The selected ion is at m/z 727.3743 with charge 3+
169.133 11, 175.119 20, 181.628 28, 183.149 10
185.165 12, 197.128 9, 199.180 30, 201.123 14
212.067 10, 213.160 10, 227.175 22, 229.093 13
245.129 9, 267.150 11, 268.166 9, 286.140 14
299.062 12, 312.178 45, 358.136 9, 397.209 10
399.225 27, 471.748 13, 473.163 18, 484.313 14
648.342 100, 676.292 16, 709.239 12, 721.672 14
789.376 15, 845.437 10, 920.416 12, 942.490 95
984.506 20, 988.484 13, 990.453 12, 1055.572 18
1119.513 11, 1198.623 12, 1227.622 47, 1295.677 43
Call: NNEDISVIPPLFTVS[+27.9949]VDHR
How sure: 0.25
Alternative assignments: NNEDISVIPPLFT[+27.9949]VSVDHR, probability 0.15
Peak labels (first sequence):
* 175.119 = y1
* 312.178 = y2
* 988.484 = y8
* 1198.623 = y10
* 1295.677 = y11
* 648.342 = y11^2
* 229.093 = b2
* 358.136 = b3
* 473.163 = b4
* 212.067 = b2-NH3

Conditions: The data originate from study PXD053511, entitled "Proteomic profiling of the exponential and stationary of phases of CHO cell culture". Biological source: Cricetulus griseus. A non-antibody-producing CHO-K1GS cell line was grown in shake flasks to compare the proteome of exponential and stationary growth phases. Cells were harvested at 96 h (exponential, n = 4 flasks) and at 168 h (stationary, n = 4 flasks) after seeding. Sample conditions: strain: CHO-K1GS (non-antibody producing); material: cell pellet; medium: CD FortiCHO with 4 mM L-glutamine; treatment: cycloheximide before harvest; dose: 100 µg/ml for 5 min; time: 96 h (exponential phase). Digestion: trypsin. The fragmentation method was HCD, and the measurements were made on Orbitrap Eclipse.